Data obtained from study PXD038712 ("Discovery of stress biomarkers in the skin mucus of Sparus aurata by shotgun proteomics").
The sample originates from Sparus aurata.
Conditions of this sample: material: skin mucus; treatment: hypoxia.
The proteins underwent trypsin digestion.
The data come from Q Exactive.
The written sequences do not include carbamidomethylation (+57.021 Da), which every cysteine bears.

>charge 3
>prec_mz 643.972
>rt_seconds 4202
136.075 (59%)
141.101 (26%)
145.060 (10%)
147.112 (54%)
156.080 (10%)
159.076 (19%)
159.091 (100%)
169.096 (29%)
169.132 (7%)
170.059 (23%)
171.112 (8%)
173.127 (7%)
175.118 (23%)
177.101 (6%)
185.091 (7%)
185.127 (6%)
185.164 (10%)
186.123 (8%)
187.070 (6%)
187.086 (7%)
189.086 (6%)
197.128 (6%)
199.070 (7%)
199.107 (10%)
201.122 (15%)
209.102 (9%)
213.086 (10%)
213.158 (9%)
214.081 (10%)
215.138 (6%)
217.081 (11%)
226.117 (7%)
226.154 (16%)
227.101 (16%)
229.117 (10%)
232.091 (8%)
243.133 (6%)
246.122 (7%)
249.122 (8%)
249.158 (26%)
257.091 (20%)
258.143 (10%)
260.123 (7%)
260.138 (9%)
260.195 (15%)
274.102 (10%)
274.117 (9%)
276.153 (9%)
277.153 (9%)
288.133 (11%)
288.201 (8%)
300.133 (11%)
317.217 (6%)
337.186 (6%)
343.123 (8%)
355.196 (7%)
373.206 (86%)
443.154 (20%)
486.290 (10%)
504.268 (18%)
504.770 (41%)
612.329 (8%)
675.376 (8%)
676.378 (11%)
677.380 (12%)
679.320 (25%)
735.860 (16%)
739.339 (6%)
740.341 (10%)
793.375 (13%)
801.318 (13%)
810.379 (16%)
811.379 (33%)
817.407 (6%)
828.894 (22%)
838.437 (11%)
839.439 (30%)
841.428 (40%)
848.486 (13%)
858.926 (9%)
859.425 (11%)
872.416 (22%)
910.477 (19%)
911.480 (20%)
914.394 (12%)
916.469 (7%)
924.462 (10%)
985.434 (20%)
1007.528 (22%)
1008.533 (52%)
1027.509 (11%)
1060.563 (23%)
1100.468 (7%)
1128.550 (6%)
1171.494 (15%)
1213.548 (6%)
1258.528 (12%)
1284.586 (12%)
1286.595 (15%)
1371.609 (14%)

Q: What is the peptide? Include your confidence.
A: WSADLAPERECEIPEK
Posterior probability: 0.99

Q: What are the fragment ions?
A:
147.112	y1
159.091	imm. W
246.122	a2
258.143	y2-H2O
274.102	SAD internal
274.117	b2
276.153	y2
355.196	y3-H2O
373.206	y3
486.290	y4
679.320	y11++
735.860	y12++
793.375	y13++
801.318	PERECE internal
828.894	y14++
872.416	y15++
1286.595	y10

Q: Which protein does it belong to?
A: EMAP like 3 (EML3, A0A671X4D2), residues 645 to 660.

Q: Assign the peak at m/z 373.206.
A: The m/z 373.206 peak is y3, meaning the last 3 residues (PEK), charge 1+.